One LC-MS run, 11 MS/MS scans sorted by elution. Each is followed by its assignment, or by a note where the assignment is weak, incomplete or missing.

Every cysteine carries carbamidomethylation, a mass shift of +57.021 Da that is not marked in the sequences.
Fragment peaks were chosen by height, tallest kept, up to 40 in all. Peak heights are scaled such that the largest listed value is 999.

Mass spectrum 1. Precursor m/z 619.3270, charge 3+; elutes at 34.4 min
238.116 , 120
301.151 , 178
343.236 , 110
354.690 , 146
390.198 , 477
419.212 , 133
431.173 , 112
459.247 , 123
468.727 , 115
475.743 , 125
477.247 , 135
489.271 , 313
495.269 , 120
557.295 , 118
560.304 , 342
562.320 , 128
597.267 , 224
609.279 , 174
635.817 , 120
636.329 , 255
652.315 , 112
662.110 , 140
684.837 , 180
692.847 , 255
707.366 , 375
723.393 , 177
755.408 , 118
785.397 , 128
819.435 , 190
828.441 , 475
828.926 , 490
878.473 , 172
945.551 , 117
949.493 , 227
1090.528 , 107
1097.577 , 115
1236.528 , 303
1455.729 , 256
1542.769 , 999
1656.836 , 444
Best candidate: TVISANHQANLFAVAN(+0.98)GK 0.80
Precursor neutral mass: 1854.959 Da
Peak identities:
mz,ion
301.15,y3-H2O
390.20,y4
459.25,y9-NH3++
489.27,y5
560.30,y6
692.85,y13++
707.37,y7
819.44,y16-H2O++
828.44,y16++
1455.73,y14
1542.77,y15

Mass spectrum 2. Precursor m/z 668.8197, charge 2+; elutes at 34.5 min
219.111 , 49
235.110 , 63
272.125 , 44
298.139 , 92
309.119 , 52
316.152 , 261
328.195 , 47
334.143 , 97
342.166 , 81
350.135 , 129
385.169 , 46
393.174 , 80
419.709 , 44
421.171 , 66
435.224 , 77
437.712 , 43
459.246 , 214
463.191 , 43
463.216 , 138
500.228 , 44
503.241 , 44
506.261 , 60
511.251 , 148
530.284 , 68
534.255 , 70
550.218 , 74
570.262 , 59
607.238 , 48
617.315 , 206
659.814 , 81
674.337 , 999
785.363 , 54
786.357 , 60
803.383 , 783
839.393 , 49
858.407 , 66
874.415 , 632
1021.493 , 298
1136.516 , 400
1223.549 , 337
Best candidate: LSDFAEGSAFHR 0.99
Explained intensity: 84%
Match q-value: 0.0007
Precursor neutral mass: 1335.625 Da
Cleavage: one end was not made by the enzyme
Peak identities:
mz,ion
219.11,int FA
298.14,b3-H2O
316.15,b3
350.14,int SDF
421.17,int SDFA
435.22,a4
437.71,y8++
459.25,y3
463.22,b4
506.26,a5
511.25,y9++
530.28,y4
534.26,b5
617.32,y5
659.81,precursor-H2O++
674.34,y6
785.36,y7-H2O
786.36,y7-NH3
803.38,y7
874.42,y8
1021.49,y9
1136.52,y10
1223.55,y11

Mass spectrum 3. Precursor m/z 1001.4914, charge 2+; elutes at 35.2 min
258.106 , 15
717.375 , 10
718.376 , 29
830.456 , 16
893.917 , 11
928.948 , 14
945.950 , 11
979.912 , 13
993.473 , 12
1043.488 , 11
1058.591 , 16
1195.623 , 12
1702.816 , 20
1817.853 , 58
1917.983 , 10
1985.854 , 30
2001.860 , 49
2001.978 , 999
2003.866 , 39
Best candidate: IAN(+0.98)GSFESHVELEQELAK 0.90
Explained intensity: 83%
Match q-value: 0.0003
Precursor neutral mass: 2000.968 Da
Peak identities:
mz,ion
717.38,y6
830.46,y7
1043.49,b10
1058.59,y9
1195.62,y10
1702.82,y15
1817.85,y16
2001.98,precursor

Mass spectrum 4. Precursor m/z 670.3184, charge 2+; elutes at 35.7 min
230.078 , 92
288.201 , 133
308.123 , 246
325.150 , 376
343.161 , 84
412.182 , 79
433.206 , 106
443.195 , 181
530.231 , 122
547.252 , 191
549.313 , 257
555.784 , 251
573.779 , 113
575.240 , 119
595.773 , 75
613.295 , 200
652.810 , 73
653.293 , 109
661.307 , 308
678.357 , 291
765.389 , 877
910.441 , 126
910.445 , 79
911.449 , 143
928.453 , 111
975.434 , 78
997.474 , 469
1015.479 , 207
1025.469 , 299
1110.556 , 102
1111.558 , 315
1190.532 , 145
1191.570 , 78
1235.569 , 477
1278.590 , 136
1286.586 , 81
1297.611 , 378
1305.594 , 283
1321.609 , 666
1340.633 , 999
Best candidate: NDLS(-18.01)YSENFLR 0.85
Explained intensity: 46%
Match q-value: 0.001
Precursor neutral mass: 1338.622 Da
Peak identities:
mz,ion
230.08,b2
288.20,y2
325.15,b3-H2O
343.16,b3
412.18,b4
433.21,int LS(-18.01)YS
547.25,a5
549.31,y4
555.78,y9++
575.24,b5
613.30,y10++
661.31,precursor-H2O++
678.36,y5
765.39,y6
910.44,y7-H2O
911.45,y7-H2O iso1
928.45,y7
997.47,y8
1110.56,y9

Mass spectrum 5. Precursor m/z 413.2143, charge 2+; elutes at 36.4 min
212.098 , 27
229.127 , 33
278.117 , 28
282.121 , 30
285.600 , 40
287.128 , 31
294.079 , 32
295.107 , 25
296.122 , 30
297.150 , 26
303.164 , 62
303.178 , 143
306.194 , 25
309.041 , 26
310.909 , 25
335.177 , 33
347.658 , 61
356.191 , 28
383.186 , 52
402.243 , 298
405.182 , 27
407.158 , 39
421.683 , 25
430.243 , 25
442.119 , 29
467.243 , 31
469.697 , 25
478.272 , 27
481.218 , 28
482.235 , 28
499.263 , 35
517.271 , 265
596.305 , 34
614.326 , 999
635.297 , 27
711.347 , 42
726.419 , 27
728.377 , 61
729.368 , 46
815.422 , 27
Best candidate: PNPDVAGR 0.99
Explained intensity: 66%
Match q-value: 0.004
Precursor neutral mass: 824.414 Da
Cleavage: one end was not made by the enzyme
Peak identities:
mz,ion
303.18,y3
402.24,y4
407.16,b4-NH3
499.26,y5-H2O
517.27,y5
596.31,y6-H2O
614.33,y6
711.35,y7-NH3
728.38,y7

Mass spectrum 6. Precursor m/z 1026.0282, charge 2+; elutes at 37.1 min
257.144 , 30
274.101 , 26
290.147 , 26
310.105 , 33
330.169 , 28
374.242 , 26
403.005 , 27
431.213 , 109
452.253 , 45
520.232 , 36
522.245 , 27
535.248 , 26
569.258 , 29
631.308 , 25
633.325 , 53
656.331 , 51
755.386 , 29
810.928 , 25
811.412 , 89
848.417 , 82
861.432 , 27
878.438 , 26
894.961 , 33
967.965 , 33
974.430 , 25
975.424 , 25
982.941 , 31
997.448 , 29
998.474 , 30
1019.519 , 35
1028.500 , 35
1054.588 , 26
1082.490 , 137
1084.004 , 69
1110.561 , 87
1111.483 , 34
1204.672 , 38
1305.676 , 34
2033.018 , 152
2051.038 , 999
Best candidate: LSETPGAVSVISQESYIN(+0.98)R 0.35
Precursor neutral mass: 2050.042 Da
Peak identities:
mz,ion
290.15,y2
330.17,b3
431.21,b4
656.33,b7
755.39,b8
810.93,y15++
861.43,y16++
997.45,y8
1054.59,b11
1110.56,y9
2051.04,precursor

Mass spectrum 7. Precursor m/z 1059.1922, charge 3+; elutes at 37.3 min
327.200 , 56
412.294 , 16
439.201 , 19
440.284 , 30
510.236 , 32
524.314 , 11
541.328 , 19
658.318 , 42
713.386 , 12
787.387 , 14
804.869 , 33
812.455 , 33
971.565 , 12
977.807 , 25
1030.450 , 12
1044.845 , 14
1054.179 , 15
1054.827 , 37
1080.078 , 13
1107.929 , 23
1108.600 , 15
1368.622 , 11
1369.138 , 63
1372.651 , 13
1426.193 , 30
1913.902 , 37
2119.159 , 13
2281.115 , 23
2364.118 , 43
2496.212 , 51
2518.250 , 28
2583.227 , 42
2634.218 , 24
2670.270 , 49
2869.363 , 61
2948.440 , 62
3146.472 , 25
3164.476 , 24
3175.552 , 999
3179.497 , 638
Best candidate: VQVLTN(+0.98)GVGQIDASALSPDHQVATDPGEAER 0.85
Explained intensity: 50%
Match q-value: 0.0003
Precursor neutral mass: 3174.555 Da
Peak identities:
mz,ion
327.20,b3
412.29,a4
440.28,b4
524.31,b5-NH3
658.32,y6
713.39,b7
804.87,y15++
812.46,b8
2364.12,y23
2518.25,b25
2948.44,y29
3175.55,precursor

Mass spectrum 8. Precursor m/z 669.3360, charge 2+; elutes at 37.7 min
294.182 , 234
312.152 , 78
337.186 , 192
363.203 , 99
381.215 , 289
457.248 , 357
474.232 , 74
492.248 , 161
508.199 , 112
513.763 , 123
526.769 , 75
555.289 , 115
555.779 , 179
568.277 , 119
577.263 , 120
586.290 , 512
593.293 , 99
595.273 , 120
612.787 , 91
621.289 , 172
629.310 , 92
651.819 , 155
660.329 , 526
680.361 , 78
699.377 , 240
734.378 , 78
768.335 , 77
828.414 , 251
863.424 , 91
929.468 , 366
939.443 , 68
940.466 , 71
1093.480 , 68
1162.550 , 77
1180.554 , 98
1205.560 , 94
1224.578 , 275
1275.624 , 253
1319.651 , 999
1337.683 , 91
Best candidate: IDT(-18.01)PTELEYFK 0.75; or ID(-18.01)TPTELEYFK 0.15
The site of the modification is ambiguous.
Precursor neutral mass: 1336.657 Da
Peak identities (top candidate):
mz,ion
294.18,y2
312.15,b3
457.25,y3
492.25,b5-H2O
513.76,y8++
555.29,y9++
568.28,y4-H2O
586.29,y4
612.79,y10++
621.29,b6-H2O
660.33,precursor-H2O++
699.38,y5
734.38,b7-H2O
828.41,y6
863.42,b8-H2O
929.47,y7
1224.58,y10

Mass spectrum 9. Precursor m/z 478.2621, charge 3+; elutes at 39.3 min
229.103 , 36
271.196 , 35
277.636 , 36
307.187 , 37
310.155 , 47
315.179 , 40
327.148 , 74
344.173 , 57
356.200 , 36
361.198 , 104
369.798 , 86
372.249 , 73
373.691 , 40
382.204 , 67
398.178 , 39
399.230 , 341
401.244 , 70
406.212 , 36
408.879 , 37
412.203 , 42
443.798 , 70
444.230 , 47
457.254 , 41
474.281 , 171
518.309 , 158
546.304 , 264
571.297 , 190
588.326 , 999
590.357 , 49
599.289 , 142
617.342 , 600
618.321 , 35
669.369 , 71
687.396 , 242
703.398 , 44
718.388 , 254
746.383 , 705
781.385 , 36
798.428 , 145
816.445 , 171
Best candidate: RLEFAEVNLWR 0.99
Explained intensity: 79%
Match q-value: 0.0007
Precursor neutral mass: 1431.764 Da
Cleavage: one end was not made by the enzyme
Peak identities:
mz,ion
344.17,y2-NH3
361.20,y2
373.69,b6++
382.20,b3-NH3
399.23,b3
457.25,y3-NH3
474.28,y3
518.31,a4
546.30,b4
571.30,y4-NH3
588.33,y4
617.34,b5
687.40,y5
718.39,a6
746.38,b6
798.43,y6-H2O
816.45,y6

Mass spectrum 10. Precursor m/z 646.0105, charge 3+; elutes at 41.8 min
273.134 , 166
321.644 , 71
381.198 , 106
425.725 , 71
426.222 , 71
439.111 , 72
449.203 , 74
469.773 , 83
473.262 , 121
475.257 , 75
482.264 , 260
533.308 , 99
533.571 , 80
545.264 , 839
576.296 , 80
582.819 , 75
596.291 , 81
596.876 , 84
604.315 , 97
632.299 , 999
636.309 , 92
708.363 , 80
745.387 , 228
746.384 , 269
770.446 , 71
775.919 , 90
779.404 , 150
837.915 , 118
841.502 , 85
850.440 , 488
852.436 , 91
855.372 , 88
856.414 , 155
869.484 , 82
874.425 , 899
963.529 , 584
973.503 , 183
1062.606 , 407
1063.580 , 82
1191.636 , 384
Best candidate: TLAHN(+0.98)GLAALVELSPDTGR 0.80
Precursor neutral mass: 1935.010 Da
Peak identities:
mz,ion
273.13,y5++
381.20,b8-H2O++
425.73,b9++
473.26,b10-H2O++
482.26,b10++
545.26,y5
632.30,y6
708.36,b7
745.39,y7
779.40,b8
850.44,b9
852.44,y17-H2O++
856.41,y8-H2O
874.43,y8
963.53,b10
973.50,y9
1062.61,b11
1191.64,b12

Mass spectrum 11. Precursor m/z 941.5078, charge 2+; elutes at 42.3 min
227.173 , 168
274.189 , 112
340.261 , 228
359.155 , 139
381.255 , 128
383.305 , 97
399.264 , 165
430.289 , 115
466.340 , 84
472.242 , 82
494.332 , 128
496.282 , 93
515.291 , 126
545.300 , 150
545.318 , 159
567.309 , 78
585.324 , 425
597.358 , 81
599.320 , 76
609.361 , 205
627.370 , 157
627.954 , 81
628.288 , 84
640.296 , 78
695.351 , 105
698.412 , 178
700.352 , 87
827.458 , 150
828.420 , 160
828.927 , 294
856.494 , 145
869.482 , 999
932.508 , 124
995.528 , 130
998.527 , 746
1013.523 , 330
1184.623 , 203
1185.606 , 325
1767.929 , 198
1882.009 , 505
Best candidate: ILLATDAWEPQVN(+0.98)GVVR 0.95
Explained intensity: 63%
Precursor neutral mass: 1881.001 Da
Peak identities:
mz,ion
227.17,b2
274.19,y2
340.26,b3
359.16,int ATDA
494.33,b5-H2O
545.30,y5
609.36,b6-H2O
627.37,b6
698.41,b7
828.42,y15++
828.93,y15++ iso1
869.48,y8
932.51,precursor-H2O++
995.53,b9-H2O
998.53,y9
1013.52,b9
1184.62,y10
1882.01,precursor

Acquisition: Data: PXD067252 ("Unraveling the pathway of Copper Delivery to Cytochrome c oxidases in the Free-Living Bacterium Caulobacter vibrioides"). This sample is of Caulobacter vibrioides NA1000 origin. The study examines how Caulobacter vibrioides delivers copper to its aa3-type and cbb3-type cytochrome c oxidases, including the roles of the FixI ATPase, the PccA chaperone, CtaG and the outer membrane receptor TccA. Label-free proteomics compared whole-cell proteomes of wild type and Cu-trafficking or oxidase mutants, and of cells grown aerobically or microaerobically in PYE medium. Recorded for this sample: strain: NA1000; material: whole cells. The enzyme used for digestion was trypsin. MS used: timsTOF Pro.